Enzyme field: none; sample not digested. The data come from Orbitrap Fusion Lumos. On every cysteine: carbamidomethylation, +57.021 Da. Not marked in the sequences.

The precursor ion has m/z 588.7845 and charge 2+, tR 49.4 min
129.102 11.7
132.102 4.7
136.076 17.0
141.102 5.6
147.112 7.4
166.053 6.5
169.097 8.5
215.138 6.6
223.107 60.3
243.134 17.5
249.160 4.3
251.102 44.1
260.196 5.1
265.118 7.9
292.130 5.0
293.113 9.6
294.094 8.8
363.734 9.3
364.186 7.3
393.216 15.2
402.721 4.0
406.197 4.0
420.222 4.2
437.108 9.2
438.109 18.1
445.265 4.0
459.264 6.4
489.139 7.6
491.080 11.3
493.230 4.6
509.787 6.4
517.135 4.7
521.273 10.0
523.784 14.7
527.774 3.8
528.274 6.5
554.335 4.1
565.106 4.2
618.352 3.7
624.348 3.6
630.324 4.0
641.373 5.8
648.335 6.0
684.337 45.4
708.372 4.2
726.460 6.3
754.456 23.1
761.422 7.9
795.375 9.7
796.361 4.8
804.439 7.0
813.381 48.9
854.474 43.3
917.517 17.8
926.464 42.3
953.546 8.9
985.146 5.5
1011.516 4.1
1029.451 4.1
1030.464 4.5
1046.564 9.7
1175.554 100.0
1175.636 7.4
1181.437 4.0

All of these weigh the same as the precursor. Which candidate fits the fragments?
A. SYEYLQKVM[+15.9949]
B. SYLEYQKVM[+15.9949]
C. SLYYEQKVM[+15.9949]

Answer: B
Ion matches (b and y): 7 for A, 11 for B and 7 for C.

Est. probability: 99%
Peak labels: 223.107 = a(2); 813.381 = y(6); 684.337 = y(5); 251.102 = b(2); 926.464 = y(7); 136.076 = Y immonium; 393.216 = y(3); 521.273 = y(4); 795.375 = y(6)-H2O; 265.118 = y(2); 364.186 = b(3); 166.053 = y(1); 493.230 = b(4); 420.222 = internal YQK; 1011.516 = b(8); 406.197 = internal YLE